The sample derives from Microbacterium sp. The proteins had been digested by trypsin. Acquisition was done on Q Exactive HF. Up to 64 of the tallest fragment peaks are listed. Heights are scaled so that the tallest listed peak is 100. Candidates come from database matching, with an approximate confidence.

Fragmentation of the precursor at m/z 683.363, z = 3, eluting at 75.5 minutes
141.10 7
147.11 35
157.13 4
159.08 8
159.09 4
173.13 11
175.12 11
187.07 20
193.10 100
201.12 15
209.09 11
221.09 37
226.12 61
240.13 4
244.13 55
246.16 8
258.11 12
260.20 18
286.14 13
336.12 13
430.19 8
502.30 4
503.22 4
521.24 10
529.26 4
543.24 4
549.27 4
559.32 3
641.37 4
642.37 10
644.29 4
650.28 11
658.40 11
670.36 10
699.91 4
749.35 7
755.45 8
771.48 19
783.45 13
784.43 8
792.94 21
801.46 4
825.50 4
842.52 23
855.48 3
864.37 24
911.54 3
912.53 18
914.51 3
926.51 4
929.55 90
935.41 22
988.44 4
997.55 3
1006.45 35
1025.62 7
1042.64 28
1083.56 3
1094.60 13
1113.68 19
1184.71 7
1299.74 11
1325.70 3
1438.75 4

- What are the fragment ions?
  147.11 is y1; 260.20 is y2; 502.30 is y4; 658.40 is y5; 771.48 is y6; 842.52 is y7; 929.55 is y8; 1042.64 is y9; 1113.68 is y10; 1184.71 is y11; 1299.74 is y12; 699.91 is y13^2+; 792.94 is y15^2+; 221.09 is b2; 336.12 is b3; 521.24 is b5; 650.28 is b6; 749.35 is b7; 864.37 is b8; 935.41 is b9; 1006.45 is b10; 641.37 is y5-NH3; 825.50 is y7-NH3; 911.54 is y8-H2O; 912.53 is y8-NH3; 1025.62 is y9-NH3; 784.43 is y15-NH3^2+; 503.22 is b5-H2O; 988.44 is b10-H2O; 193.10 is a2; 159.08 is internal-SA; 173.13 is internal-LS-CO; 187.07 is internal-GE; 201.12 is internal-LS; 244.13 is internal-DK; 258.11 is internal-DAA; 286.14 is internal-GEV; 430.19 is internal-DKGE

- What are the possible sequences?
  GYDKGEVDAALSALRNQLK
ID confidence: near certain

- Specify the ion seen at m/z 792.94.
  m/z 792.94 is due to y15^2+, that is, the last 15 residues (GEVDAALSALRNQLK), charge 2+.

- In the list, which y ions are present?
  y1, y2, y4, y5, y6, y7, y8, y9, y10, y11, y12, y13 and y15.